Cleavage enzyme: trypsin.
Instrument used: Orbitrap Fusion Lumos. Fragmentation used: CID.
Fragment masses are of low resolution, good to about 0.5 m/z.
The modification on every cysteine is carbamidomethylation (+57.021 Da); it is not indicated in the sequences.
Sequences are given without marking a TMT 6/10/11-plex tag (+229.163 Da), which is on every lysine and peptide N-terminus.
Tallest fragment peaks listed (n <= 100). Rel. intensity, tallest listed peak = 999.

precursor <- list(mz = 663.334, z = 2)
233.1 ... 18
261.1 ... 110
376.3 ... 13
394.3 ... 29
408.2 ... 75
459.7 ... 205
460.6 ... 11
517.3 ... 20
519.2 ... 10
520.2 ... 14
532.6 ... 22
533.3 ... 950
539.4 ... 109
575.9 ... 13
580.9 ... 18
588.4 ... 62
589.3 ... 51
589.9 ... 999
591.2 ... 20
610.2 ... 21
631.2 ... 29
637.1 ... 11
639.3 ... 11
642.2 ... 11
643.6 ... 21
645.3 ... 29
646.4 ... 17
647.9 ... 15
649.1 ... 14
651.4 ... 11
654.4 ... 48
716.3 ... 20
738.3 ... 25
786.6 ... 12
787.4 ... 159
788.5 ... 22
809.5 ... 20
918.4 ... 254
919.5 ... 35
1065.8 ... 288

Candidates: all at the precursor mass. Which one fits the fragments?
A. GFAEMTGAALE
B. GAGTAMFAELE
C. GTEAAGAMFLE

C, peptide GTEAAGAMFLE.

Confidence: 99%
Explained peaks: y2 = 261.1, y3 = 408.2, y4 = 539.4, b4 = 588.4, y5 = 610.2, a5 = 631.2, precursor-H2O 2+ = 654.4, y7 = 738.3, b7 = 787.4, b7 M+1 = 788.5, b8 = 918.4, b8 M+1 = 919.5, b9 = 1065.8